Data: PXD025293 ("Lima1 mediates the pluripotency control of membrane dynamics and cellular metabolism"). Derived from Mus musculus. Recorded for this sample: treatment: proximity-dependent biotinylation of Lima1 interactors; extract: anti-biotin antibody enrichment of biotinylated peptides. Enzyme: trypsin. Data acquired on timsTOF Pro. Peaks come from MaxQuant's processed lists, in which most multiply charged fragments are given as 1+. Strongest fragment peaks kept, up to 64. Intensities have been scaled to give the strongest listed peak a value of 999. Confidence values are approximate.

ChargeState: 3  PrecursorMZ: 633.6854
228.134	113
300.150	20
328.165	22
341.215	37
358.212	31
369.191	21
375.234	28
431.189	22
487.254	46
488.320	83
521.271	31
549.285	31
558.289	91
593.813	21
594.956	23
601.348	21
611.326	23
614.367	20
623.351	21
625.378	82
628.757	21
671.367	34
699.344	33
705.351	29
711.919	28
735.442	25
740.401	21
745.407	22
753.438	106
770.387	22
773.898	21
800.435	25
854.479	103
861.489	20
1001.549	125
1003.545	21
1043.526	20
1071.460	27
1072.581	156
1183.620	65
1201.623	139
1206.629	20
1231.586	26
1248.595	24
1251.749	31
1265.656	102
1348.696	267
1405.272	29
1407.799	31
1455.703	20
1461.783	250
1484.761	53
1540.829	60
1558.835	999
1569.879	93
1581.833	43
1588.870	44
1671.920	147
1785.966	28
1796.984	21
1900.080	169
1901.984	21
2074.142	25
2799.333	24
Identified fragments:
375.23 → y3
488.32 → y4
625.38 → y5
753.44 → y6
854.48 → y7
1001.55 → y8
1072.58 → y9
1201.62 → y10
1348.70 → y11
1461.78 → y12
1558.84 → y13
1671.92 → y14
1785.97 → y15
228.13 → b2
341.22 → b3
358.21 → y3-NH3
1183.62 → y10-H2O
1540.83 → y13-H2O
487.25 → int PLFE
558.29 → int PLFEA
Candidate peptides:
* LNLPLFEAFTQHLLSR (0.99)
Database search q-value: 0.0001 | Source protein: FAST kinase domain-containing protein 4 (Tbrg4, Q91YM4) | Residues the ladder does not order: L14-R16